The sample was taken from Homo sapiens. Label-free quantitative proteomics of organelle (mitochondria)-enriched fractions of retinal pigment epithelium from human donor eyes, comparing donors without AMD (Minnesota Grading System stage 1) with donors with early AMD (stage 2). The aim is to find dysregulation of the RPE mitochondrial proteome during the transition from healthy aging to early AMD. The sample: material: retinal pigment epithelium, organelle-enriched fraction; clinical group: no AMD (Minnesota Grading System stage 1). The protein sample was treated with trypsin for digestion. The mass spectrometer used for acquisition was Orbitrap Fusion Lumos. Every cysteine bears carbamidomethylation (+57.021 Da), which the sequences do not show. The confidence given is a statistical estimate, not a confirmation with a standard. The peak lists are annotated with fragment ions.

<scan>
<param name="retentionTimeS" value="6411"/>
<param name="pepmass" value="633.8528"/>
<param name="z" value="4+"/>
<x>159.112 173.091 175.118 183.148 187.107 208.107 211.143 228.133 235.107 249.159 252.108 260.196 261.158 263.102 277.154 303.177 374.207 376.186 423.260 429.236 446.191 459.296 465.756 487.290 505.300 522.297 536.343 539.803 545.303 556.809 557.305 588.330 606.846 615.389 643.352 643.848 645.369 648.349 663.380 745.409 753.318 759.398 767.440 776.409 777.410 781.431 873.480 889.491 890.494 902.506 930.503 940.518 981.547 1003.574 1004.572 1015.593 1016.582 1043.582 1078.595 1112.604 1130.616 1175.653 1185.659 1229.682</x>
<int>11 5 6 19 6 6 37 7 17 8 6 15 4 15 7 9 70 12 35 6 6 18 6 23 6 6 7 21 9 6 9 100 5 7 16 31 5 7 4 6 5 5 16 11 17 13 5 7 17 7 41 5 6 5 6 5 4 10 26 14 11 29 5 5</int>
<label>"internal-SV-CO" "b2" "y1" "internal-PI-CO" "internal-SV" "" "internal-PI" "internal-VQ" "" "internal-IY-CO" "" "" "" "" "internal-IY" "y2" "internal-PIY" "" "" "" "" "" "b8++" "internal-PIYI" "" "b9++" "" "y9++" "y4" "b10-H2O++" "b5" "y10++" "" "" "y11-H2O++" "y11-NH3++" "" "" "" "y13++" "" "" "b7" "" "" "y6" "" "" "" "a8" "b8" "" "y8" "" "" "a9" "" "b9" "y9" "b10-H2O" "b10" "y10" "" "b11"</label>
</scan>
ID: ATDLRPIYISVQPPSLHVLEQR
Confidence in the match: secure
Other candidates: none found
Chemical formula: C114H186N32O33 | Calculated monoisotopic mass: 2531.3860 Da | Explained intensity: 69% | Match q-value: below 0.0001 | Protein: Guanylate kinase (GUK1, Q16774) | Taxon: Homo sapiens
Likely co-fragmented peptide: DFLLQQTMLR (2+), giving 263.10 (b2), 376.19 (b3), 648.35 (y5), 776.41 (y6), 889.49 (y7)